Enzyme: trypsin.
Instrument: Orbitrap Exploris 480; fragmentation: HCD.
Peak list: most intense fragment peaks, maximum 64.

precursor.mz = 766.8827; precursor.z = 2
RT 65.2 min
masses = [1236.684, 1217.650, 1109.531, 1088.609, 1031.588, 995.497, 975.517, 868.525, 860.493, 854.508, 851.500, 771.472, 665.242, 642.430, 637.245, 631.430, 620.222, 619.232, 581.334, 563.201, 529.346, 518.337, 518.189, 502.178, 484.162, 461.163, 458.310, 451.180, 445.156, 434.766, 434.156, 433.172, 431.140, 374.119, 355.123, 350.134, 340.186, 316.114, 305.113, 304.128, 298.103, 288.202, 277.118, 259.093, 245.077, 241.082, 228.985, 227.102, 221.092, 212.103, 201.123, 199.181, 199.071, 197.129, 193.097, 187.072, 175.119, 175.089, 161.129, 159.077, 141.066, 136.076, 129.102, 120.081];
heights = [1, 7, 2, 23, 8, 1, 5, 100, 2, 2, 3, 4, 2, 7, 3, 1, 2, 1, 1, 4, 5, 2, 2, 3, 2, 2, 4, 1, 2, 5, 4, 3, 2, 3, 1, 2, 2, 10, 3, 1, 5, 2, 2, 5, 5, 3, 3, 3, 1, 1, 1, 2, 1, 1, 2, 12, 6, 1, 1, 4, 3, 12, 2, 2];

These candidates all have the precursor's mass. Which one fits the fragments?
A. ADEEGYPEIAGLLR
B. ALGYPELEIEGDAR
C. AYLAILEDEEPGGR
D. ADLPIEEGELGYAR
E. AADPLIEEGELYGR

Choice A (ADEEGYPEIAGLLR). How many b and y ions does each candidate match? 16 for A, 1 for B, 1 for C, 2 for D and 2 for E.

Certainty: 99%
Ion assignments: [(175.12, "y1"), (288.20, "y2"), (458.31, "y4"), (529.35, "y5"), (642.43, "y6"), (771.47, "y7"), (868.53, "y8"), (434.77, "y8++"), (1031.59, "y9"), (1088.61, "y10"), (1217.65, "y11"), (187.07, "b2"), (316.11, "b3"), (445.16, "b4"), (502.18, "b5"), (665.24, "b6"), (851.50, "y8-NH3"), (298.10, "b3-H2O"), (484.16, "b5-H2O"), (159.08, "a2"), (637.25, "a6"), (193.10, "internal GY-CO"), (221.09, "internal GY"), (227.10, "internal PE"), (241.08, "internal EE-H2O"), (245.08, "internal DE"), (259.09, "internal EE"), (340.19, "internal PEI"), (350.13, "internal EGY"), (374.12, "internal DEE"), (431.14, "internal DEEG"), (136.08, "imm Y")]